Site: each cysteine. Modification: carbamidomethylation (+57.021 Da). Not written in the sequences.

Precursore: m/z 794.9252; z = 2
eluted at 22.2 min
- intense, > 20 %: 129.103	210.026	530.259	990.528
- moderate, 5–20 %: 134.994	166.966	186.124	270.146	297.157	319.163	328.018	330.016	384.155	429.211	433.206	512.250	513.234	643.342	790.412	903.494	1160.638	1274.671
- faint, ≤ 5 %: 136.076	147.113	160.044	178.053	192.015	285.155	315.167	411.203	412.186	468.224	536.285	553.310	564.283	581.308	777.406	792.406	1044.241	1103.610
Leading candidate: EGKNGLSIFLPNGDK [probable, 90%]
PTMs: none
Observed mass: 1587.836 Da
Annotation:
| m/z | ion |
|---|---|
| 129.10 | y1-H2O |
| 147.11 | y1 |
| 186.12 | int. GK |
| 285.16 | int. NGL |
| 297.16 | b3-H2O |
| 315.17 | b3 |
| 319.16 | y3 |
| 384.16 | int. PNGD |
| 411.20 | b4-H2O |
| 412.19 | b4-NH3 |
| 429.21 | b4 |
| 433.21 | y4 |
| 468.22 | b5-H2O |
| 512.25 | y5-H2O |
| 513.23 | y5-NH3 |
| 530.26 | y5 |
| 581.31 | b6-H2O |
| 643.34 | y6 |
| 790.41 | y7 |
| 903.49 | y8 |
| 990.53 | y9 |
| 1103.61 | y10 |
| 1160.64 | y11 |
| 1274.67 | y12 |

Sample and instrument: Enzyme used for proteolysis: trypsin. Spectra from Q Exactive HF, fragmentation method HCD.